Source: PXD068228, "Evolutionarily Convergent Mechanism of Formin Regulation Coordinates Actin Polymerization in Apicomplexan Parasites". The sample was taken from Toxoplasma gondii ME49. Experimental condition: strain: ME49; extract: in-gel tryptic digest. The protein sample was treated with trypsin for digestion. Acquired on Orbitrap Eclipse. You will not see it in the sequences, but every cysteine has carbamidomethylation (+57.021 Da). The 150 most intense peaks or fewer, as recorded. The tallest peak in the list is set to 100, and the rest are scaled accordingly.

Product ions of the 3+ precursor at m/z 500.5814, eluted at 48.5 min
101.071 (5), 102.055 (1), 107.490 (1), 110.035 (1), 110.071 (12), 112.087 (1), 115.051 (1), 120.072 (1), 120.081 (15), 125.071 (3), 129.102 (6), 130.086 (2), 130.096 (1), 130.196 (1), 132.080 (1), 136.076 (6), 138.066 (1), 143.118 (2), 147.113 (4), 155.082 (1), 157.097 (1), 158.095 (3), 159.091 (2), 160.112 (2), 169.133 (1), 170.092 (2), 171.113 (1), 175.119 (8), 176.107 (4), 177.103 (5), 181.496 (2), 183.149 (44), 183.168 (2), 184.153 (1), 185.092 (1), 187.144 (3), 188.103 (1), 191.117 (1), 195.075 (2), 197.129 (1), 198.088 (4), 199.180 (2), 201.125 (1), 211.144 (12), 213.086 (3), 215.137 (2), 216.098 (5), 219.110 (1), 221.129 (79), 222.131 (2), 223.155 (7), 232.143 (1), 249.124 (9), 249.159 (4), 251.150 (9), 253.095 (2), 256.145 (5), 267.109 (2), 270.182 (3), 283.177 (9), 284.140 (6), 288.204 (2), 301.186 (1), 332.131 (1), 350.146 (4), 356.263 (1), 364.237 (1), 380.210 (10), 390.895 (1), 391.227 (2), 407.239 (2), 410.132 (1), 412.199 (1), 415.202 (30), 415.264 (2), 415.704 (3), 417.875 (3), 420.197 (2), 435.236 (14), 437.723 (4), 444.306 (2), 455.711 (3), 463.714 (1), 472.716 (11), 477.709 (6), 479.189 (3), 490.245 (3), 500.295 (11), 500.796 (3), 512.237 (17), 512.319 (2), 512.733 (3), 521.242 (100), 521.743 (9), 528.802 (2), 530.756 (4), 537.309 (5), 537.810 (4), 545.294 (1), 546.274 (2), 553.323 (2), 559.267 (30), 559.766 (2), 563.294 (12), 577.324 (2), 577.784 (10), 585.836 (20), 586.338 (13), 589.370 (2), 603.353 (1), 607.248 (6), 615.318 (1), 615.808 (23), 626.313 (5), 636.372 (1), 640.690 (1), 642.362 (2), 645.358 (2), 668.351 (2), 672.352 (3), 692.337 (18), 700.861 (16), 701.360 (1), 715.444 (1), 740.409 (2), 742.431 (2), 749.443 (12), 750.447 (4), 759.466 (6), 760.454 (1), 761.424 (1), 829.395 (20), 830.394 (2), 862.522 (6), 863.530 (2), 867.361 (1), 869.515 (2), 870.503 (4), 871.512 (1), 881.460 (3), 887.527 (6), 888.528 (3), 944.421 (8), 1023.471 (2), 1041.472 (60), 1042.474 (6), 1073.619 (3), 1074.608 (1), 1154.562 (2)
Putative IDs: {"TFPIPDHEQPYR": "99%"}
PTMs: none
Formula: C69H98N18O20
Theoretical neutral mass: 1498.7205 Da
Mass error: +1.3 ppm
Matched intensity: 59%
Bonds covered: 9 of 11
From protein: Uncharacterized protein (TGME49_282180, A0A125YV77)
Residues: 254-265
Precursor neutral mass: 1498.722 Da
Order not shown by the fragments: T1-F2, P10-Y11
Ion assignments: Imm-Q (101.07), Imm-E (102.06), Imm-H (110.07), Imm-R-NH3 (112.09), Imm-F (120.08), Imm-Y (136.08), y1-NH3+ (158.10), y1+ (175.12), int. PI-CO (183.15), int. PI-CO isotope (184.15), int. PD-CO (185.09), int. PI (211.14), int. PD (213.09), a2+ (221.13), a2+ isotope (222.13), b2+ (249.12), int. DH (253.10), int. HE (267.11), int. PDH (350.15), y6++ (415.20), y6++ isotope (415.70), y10+++ (417.88), y3+ (435.24), y7-H2O++ (463.71), y7++ (472.72), int. PDHE (479.19), y8-H2O++ (512.24), y8++ (521.24), y8++ isotope (521.74), y4-NH3+ (546.27), y4+ (563.29), y9++ (577.78), int. PDHEQ (607.25), y10++ (626.31), y5+ (692.34), y6+ (829.40), y6+ isotope (830.39), y7+ (944.42), y8-H2O+ (1023.47), y8+ (1041.47), y8+ isotope (1042.47), y9+ (1154.56)